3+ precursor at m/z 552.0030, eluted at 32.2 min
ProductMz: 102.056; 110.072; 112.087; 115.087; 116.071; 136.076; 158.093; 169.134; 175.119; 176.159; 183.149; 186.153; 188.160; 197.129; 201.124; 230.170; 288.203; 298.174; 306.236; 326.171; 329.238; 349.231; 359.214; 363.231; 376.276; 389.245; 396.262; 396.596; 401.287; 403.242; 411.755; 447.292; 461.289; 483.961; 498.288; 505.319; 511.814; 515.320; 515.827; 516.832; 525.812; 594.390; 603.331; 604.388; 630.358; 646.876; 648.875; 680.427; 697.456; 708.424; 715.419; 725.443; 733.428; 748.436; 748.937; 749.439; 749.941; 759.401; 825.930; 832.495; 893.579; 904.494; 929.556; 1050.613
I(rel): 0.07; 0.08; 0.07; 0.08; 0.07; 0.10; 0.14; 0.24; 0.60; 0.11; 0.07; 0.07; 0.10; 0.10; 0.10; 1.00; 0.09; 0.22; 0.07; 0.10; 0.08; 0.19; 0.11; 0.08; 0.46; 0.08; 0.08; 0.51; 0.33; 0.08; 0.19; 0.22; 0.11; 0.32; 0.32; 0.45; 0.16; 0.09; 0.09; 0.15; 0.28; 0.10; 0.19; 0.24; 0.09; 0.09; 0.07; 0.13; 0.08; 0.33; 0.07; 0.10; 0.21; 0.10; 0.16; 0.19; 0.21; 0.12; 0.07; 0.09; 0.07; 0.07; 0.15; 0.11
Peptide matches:
- [TMT6plex]-ERPLPVEVEK[TMT6plex] 0.99
Matched intensity: 46%
Bonds covered: 8 of 9
From protein: Hepatoma-derived growth factor (Hdgf, P51859)
Location: 188-197
Protein's organism: Mus musculus
Measured neutral mass: 1652.987 Da
Cleavage: one end was not made by the enzyme
Labelled peaks:
immonium E	102.056
immonium R-NH3	112.087
cleaved tag	230.170
b3-NH3++	298.174
PVE internal	326.171
b1+	359.214
b4++	363.231
y1+	376.276
b5-NH3++	403.242
b5++	411.755
b6++	461.289
b2-NH3+	498.288
y2+	505.319
b2+	515.320
b7++	525.812
y3+	604.388
a4+	697.456
b4-NH3+	708.424
y4-H2O+	715.419
b4+	725.443
y4+	733.428
y5+	832.495
y6+	929.556
b7+	1050.613

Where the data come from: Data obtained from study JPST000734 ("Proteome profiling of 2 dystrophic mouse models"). Organism: Mus musculus. Enzymatic digestion was performed using trypsin. The fragmentation method was HCD, and the measurements were made on Q Exactive.